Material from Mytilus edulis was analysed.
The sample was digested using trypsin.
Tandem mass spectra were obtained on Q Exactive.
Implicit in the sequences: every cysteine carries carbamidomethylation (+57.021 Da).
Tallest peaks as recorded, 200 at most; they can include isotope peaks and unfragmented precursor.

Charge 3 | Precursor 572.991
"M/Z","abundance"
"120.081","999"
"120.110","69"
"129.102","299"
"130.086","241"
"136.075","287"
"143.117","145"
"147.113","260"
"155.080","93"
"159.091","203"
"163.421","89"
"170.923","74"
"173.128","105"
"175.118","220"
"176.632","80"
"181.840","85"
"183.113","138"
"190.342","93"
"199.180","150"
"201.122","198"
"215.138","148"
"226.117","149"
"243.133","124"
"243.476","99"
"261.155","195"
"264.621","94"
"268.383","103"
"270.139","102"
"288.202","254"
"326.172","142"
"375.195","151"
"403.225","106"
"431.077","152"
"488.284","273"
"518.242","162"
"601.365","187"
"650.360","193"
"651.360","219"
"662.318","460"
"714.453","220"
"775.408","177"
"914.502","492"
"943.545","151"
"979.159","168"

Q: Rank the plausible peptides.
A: DKATM[Oxidation]VLVELLLNNK (prob. 0.99)

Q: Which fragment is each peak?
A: 147.113 = y1 | 261.155 = y2 | 375.195 = y3 | 488.284 = y4 | 601.365 = y5 | 714.453 = y6 | 662.318 = b6 | 775.408 = b7 | 129.102 = y1-H2O | 130.086 = y1-NH3 | 226.117 = b2-H2O